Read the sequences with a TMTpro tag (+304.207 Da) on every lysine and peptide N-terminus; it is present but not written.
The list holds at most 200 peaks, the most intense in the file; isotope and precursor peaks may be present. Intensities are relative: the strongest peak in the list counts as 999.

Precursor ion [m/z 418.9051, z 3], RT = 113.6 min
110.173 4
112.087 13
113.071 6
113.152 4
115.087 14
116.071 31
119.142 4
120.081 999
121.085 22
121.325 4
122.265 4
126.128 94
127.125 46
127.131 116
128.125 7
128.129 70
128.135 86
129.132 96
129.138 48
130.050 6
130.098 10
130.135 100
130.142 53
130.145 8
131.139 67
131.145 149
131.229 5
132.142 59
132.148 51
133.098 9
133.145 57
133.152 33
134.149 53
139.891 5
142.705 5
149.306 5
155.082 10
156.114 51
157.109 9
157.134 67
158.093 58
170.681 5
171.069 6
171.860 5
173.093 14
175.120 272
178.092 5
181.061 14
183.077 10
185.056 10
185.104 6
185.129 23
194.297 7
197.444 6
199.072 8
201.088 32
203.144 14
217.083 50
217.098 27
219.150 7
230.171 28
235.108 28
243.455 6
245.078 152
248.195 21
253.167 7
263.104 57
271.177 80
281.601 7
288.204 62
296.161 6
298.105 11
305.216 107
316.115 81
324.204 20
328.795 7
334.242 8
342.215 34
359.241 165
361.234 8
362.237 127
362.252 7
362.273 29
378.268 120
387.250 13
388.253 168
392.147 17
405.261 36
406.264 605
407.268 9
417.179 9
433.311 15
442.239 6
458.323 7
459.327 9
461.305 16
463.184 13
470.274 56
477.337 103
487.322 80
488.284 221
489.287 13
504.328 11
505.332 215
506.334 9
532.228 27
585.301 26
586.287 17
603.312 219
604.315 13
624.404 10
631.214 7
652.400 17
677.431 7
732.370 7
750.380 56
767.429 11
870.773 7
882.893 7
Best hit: TVFDEAIR (99%)
Theoretical neutral mass: 1253.6940 Da; Intensity explained: 85%; Cleavages seen: 7 of 7; Order not fixed by the main ion series: none
Peak identities: 175.120 -> y1, 288.204 -> y2, 359.241 -> y3, 488.284 -> y4, 603.312 -> y5, 750.380 -> y6, 406.264 -> b1, 505.332 -> b2, 652.400 -> b3, 767.429 -> b4, 157.109 -> y1-H2O, 158.093 -> y1-NH3, 271.177 -> y2-NH3, 342.215 -> y3-NH3, 470.274 -> y4-H2O, 585.301 -> y5-H2O, 586.287 -> y5-NH3, 732.370 -> y6-H2O, 487.322 -> b2-H2O, 378.268 -> a1, 477.337 -> a2, 624.404 -> a3, 157.134 -> int AI-CO, 173.093 -> int EA-CO, 183.077 -> int EA-H2O, 185.129 -> int AI, 201.088 -> int EA, 217.083 -> int DE-CO, 235.108 -> int FD-CO, 245.078 -> int DE, 263.104 -> int FD, 298.105 -> int DEA-H2O, 316.115 -> int DEA, 392.147 -> int FDE, 463.184 -> int FDEA, 112.087 -> immonium R-NH3, 120.081 -> immonium F, 305.216 -> whole tag, 126.128 -> tag reporter, 127.125 -> tag reporter, 127.131 -> tag reporter, 128.125 -> tag reporter, 128.129 -> tag reporter, 128.135 -> tag reporter, 129.132 -> tag reporter, 129.138 -> tag reporter, 130.135 -> tag reporter, 130.142 -> tag reporter, 130.145 -> tag reporter, 131.139 -> tag reporter, 131.145 -> tag reporter, 132.142 -> tag reporter, 132.148 -> tag reporter, 133.145 -> tag reporter, 133.152 -> tag reporter, 134.149 -> tag reporter, 121.085 -> immonium F iso1, 407.268 -> b1 iso1, 489.287 -> y4 iso1, 506.334 -> b2 iso1, 604.315 -> y5 iso1

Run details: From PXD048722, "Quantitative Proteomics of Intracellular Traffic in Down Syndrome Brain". organism=Mus musculus. Experimental condition: strain: Ts65Dn x B6C3F1 offspring; material: cerebral cortex synaptic fraction; extract: Triton-insoluble synaptic fraction. Protease: trypsin. Instrument: Orbitrap Fusion.